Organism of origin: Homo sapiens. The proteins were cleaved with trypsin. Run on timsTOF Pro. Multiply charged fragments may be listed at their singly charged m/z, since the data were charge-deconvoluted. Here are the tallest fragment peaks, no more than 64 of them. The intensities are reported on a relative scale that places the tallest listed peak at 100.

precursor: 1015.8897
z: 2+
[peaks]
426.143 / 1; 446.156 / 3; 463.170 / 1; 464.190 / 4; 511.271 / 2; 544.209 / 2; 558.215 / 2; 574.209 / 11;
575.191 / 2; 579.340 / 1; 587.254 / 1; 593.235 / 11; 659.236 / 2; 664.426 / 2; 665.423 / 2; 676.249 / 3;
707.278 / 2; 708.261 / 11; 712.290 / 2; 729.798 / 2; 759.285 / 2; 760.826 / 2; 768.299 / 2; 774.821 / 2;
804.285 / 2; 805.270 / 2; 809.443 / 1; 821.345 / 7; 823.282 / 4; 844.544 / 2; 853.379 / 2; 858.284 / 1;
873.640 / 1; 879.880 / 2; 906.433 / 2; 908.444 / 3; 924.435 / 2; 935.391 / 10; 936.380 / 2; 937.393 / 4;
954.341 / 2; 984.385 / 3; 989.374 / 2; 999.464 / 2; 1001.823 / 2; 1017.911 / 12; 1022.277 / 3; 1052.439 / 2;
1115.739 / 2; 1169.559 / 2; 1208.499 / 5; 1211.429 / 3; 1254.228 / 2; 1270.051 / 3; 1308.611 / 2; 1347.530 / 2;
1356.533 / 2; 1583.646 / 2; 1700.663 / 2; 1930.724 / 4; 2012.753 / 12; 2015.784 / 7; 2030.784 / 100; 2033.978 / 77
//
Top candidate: TNDDQTM(ox)C(cam)LDIN(deam)EC(cam)ER
Conf.: possible
Competing matches: TNDDQ(deam)TM(ox)C(cam)LDINEC(cam)ER (possible)
The doubt is over which residue is modified.
Organism: Homo sapiens; Observed mass: 2029.765 Da
Marked peaks (first sequence): 464.190 [y3], 593.235 [y4], 708.261 [y5], 821.345 [y6], 936.380 [y7], 1356.533 [y10], 1700.663 [y13], 446.156 [b4], 574.209 [b5], 804.285 [b7-H2O], 805.270 [b7-NH3], 2030.784 [precursor]